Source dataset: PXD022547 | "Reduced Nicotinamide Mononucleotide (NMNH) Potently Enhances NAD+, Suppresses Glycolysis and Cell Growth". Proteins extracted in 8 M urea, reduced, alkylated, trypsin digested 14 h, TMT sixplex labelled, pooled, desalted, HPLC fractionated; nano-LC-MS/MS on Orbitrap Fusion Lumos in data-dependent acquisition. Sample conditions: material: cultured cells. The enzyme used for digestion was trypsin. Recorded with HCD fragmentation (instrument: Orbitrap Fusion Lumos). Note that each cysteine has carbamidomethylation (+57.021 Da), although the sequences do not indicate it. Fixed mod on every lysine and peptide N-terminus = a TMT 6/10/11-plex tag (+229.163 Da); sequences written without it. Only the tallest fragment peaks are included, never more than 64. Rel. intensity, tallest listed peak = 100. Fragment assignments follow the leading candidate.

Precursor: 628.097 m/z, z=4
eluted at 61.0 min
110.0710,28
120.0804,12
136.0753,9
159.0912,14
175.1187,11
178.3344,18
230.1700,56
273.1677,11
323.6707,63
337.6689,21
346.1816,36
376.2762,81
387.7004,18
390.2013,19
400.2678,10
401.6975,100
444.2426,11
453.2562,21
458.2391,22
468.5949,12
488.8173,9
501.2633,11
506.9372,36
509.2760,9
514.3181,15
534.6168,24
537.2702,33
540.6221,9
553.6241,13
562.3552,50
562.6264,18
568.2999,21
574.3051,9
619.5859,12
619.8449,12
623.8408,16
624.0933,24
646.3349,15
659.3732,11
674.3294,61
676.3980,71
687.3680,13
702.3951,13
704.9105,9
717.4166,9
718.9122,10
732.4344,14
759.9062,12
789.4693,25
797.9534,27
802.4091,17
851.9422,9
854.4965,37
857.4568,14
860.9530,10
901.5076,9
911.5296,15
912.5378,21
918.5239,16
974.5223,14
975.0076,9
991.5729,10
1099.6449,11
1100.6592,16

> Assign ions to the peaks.
376.28 = y1; 562.36 = y2; 676.40 = y3; 991.57 = y6; 732.43 = y8²⁺; 797.95 = y9²⁺; 854.50 = y10²⁺; 918.52 = y11²⁺; 390.20 = b1; 537.27 = b2; 674.33 = b3; 337.67 = b3²⁺; 401.70 = b4²⁺; 458.24 = b5²⁺; 702.40 = b7²⁺; 468.59 = b7³⁺; 759.91 = b8²⁺; 506.94 = b8³⁺; 540.62 = b9³⁺; 860.95 = b10²⁺; 574.31 = b10³⁺; 974.52 = b12²⁺; 273.17 = y2-NH3²⁺; 659.37 = y3-NH3; 851.94 = b10-H2O²⁺; 509.28 = a2; 646.33 = a3; 623.84 = p-NH3⁴⁺; 717.42 = int. LMKD; 110.07 = H immonium; 120.08 = F immonium; 159.09 = W immonium; 230.17 = intact tag; 624.09 = p-NH3⁴⁺ iso1

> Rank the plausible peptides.
CFHQLMKDTTLNWK - near certain

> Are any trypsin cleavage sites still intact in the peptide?
1 (after K7).

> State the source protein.
Thymidylate kinase (DTYMK, P23919), residues 163 to 176.

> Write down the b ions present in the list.
b1, b2, b3, b4, b5, b7, b8, b9, b10 and b12.